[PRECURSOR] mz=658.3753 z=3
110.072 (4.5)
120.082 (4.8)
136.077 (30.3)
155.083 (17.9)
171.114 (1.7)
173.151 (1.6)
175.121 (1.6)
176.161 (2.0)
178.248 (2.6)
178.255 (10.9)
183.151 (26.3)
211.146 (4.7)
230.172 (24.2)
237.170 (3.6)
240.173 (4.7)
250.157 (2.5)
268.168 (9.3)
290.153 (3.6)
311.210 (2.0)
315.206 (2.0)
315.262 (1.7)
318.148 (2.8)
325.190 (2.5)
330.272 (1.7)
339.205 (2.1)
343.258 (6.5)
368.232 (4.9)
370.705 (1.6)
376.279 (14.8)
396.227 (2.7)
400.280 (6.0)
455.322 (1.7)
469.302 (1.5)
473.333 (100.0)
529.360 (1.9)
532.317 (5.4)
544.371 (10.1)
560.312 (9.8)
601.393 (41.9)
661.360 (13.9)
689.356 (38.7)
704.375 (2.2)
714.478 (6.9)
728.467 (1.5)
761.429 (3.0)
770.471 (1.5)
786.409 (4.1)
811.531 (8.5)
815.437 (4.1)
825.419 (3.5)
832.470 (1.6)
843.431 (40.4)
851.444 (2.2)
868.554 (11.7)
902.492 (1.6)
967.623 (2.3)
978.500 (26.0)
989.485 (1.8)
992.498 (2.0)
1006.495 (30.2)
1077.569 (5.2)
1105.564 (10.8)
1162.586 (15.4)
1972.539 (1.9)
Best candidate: (tmt)-LGC(cam)EPGYVGPIGAPK(tmt) [near certain]
Chemical formula: C84[13C]8H147N19[15N]2O24S
Monoisotopic mass: 1972.0858 Da
Cleavages seen: 14 of 14
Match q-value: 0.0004
Protein match: Proline--tRNA ligase (proS, B8FR28)
Organism: Desulfitobacterium hafniense
Neutral mass: 1972.104 Da
Order not fixed by the main ion series: none
Interpreted peaks: 473.333 is y2, 601.393 is y4, 843.431 is b6, 689.356 is b4, 136.077 is imm(Y), 1006.495 is b7, 183.151 is internal PI-CO, 978.500 is a7, 230.172 is whole tag, 155.083 is internal PG, 1162.586 is b9, 376.279 is y1, 661.360 is a4, 868.554 is y7, 1105.564 is b8, 544.371 is y3, 560.312 is b3, 268.168 is internal GPI, 811.531 is y6, 714.478 is y5, 343.258 is b1, 400.280 is b2, 532.317 is a3, 1077.569 is a8, 211.146 is internal PI, 786.409 is b5, 815.437 is a6, 237.170 is y2²⁺, 825.419 is b6-H2O, 318.148 is internal PGY, 325.190 is internal GPIG, 967.623 is y8, 339.205 is internal PIGA, 315.262 is a1, 171.114 is internal IG, 455.322 is y2-H2O

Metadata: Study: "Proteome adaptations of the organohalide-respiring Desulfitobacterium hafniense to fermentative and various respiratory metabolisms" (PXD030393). The sample was prepared from Desulfitobacterium hafniense DCB-2. Recorded for this sample: strain: DCB-2; material: cells; extract: OFF-Gel peptide fraction; fraction: 04. The digest was prepared with trypsin. Fragmentation was carried out by HCD, with Orbitrap Fusion Lumos as the instrument.